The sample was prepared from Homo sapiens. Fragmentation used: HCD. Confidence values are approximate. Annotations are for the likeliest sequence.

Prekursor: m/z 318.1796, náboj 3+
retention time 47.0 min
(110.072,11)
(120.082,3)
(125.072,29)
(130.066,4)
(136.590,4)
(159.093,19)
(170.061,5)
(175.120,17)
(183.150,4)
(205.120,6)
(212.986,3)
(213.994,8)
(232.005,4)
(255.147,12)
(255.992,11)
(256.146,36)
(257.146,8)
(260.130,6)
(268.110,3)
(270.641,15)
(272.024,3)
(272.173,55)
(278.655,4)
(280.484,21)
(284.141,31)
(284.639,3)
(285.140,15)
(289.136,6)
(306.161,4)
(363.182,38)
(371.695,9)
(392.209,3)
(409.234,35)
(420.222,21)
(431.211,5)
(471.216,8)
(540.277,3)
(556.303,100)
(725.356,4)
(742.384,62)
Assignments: Imm-H 110.072, Imm-F 120.082, y2 2+ 136.590, Imm-W 159.093, y1 175.120, a2 183.150, y3 2+ 205.120, y2-NH3 255.147, internal-PW-CO 256.146, y2 272.173, y4 2+ 278.655, y6 3+ 280.484, internal-PW 284.141, y5-NH3 2+ 363.182, y5 2+ 371.695, y3-NH3 392.209, y3 409.234, y6 2+ 420.222, internal-PWF 431.211, internal-WFH 471.216, y4 556.303, y5-NH3 725.356, y5 742.384
Candidate: LPWFHPR
Posterior probability: 99%
Chemical formula: C48H65N13O8
Calculated monoisotopic mass: 951.5079 Da
Precursor error: +9.5 ppm
Explained intensity: 79%
Cleavages seen: 6 of 6
Taxon: Homo sapiens
Neutral mass: 951.517 Da
Order taken from the database: none